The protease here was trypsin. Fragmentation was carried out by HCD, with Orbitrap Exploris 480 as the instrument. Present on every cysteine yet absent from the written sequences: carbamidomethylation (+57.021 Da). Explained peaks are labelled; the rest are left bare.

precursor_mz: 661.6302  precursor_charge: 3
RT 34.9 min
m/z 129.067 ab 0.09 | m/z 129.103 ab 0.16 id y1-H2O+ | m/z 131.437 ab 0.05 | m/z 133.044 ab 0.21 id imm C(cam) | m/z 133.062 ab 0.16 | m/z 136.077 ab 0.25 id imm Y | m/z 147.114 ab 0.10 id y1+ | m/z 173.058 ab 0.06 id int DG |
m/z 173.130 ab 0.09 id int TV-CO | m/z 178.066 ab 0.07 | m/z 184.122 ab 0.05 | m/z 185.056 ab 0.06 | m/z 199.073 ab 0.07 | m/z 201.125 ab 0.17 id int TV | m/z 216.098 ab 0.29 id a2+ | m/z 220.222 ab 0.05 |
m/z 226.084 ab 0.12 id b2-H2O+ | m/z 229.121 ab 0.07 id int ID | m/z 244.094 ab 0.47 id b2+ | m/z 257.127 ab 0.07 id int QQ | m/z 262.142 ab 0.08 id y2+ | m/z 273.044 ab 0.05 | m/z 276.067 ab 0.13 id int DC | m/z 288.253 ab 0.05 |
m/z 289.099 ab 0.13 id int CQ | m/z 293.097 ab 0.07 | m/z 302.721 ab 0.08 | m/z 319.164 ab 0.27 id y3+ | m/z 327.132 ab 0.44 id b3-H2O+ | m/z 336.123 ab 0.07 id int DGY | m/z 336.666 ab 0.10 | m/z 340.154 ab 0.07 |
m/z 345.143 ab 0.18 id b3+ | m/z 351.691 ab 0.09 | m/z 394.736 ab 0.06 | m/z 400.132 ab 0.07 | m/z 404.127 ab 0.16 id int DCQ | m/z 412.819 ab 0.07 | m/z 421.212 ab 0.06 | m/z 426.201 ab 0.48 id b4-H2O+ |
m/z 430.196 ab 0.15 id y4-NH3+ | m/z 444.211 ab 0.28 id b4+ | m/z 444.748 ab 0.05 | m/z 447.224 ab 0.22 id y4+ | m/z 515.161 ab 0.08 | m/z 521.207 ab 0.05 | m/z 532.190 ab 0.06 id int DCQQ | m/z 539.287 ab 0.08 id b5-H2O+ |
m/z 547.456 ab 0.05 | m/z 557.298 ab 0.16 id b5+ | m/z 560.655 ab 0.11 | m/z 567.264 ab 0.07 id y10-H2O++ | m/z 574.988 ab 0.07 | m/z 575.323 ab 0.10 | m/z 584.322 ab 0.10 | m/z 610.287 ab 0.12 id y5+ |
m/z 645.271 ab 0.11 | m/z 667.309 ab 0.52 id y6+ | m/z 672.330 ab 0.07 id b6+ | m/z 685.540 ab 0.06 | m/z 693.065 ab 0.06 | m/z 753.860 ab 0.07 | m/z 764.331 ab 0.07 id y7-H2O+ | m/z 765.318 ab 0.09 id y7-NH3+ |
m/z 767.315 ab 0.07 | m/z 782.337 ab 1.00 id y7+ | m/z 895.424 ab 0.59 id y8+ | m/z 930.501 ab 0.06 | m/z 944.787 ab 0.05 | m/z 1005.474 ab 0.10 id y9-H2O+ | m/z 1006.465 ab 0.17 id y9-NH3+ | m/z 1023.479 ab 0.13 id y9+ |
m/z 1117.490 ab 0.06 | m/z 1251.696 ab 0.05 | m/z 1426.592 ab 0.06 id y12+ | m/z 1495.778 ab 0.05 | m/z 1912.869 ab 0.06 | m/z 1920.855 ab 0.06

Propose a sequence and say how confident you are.
NETVIDCQQIDGYQGDK, probability 99%

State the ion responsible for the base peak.
That peak, m/z 782.337, is y7+: the last 7 residues (DGYQGDK), charge 1+.